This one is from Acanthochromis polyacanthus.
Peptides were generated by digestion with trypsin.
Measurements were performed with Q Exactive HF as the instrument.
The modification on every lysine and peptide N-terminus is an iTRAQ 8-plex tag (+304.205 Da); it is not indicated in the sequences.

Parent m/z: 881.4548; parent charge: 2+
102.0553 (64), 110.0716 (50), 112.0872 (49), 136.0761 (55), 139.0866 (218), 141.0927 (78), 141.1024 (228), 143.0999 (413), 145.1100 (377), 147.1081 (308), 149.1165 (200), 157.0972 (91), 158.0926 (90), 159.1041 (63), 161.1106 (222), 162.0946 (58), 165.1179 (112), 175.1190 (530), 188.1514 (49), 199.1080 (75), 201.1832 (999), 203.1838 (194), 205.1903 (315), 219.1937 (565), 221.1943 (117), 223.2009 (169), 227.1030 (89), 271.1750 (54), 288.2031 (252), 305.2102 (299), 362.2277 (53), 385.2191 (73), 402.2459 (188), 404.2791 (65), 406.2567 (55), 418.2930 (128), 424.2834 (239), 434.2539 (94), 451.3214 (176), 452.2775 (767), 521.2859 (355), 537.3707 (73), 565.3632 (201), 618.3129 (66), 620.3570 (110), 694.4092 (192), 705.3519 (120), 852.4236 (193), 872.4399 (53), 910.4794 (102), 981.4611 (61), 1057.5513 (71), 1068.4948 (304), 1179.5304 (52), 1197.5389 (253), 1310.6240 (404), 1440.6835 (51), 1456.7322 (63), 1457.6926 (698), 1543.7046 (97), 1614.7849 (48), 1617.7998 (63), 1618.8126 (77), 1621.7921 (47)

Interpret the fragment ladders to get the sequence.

Precursor m/z 881.4548, charge 2+, neutral mass 1760.895 Da.

y ladder, starting at 19.018 for water plus a proton, read from the C-terminus:
y1 175.1190: +156.1012 = R
y2 288.2031: +113.0841 = L/I
y3 402.2459: +114.0428 = N
y? 705.3519: +303.1060 = an unread stretch
y? 852.4236: +147.0717 = F
y? 981.4611: +129.0375 = E
y? 1068.4948: +87.0337 = S
y? 1197.5389: +129.0441 = E
y? 1310.6240: +113.0851 = L/I
Last y ion to whole peptide (MH+): 451.28 = F with the terminal +304.21

From the N-terminus, the b series, with one proton (1.007) as its origin:
b1 452.2775: +451.2702 = F with the terminal +304.21
b2 565.3632: +113.0857 = L/I
b3 694.4092: +129.0460 = E
b5 910.4794: +216.0702 = possibly D + T, or E + S
b6 1057.5513: +147.0719 = F

From these steps alone: FLESEF{303.1060}NLR. Any L could be I.

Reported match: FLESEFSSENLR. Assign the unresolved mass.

303.1060: SSE, 303.107 by calculation
Whole peptide: calculated 1760.889 Da, measured 1760.895.

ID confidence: firm
Labelled peaks: {"y1": 175.1190, "y2": 288.2031, "y3": 402.2459, "y6": 705.3519, "y7": 852.4236, "y8": 981.4611, "y9": 1068.4948, "y10": 1197.5389, "y11": 1310.6240, "b1": 452.2775, "b2": 565.3632, "b3": 694.4092, "b5": 910.4794, "b6": 1057.5513, "y1-NH3": 158.0926, "y2-NH3": 271.1750, "y3-NH3": 385.2191, "y10-H2O": 1179.5304, "a1": 424.2834, "a2": 537.3707, "p-H2O++": 872.4399, "E immonium": 102.0553, "R-NH3 immonium": 112.0872, "tag ion": 305.2102}